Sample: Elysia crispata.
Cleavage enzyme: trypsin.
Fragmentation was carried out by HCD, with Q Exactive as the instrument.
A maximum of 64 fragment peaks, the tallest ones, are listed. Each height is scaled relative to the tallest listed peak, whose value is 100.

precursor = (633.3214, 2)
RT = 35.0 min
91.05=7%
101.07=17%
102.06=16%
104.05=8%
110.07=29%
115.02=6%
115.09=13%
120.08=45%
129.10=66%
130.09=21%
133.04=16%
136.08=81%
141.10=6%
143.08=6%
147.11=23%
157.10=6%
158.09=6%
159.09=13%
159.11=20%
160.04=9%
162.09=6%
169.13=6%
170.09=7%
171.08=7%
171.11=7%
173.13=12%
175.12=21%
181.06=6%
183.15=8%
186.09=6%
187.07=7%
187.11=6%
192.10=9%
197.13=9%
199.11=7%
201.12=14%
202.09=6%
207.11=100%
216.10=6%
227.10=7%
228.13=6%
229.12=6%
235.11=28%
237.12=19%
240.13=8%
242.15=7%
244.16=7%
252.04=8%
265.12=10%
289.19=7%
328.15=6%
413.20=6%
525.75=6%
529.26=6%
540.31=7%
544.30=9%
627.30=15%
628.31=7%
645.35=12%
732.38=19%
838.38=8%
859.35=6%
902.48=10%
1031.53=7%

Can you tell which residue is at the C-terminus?
Lysine, i.e. K.

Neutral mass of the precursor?
The expression (m/z − 1.00728) × 2 evaluates to 1264.628 Da.

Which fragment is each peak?
147.11	y1 +K
289.19	y3 +AA
645.35	y6 +VQE
732.38	y7 +S
902.48	y9 +GL
1031.53	y10 +E
235.11	b2 +SF
129.10	y1-H2O
130.09	y1-NH3
201.12	y2-NH3
529.26	y5-NH3
207.11	a2
101.07	imm(Q)
102.06	imm(E)
120.08	imm(F)

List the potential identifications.
SFEGLSVQEAAK
Estimated probability: 99%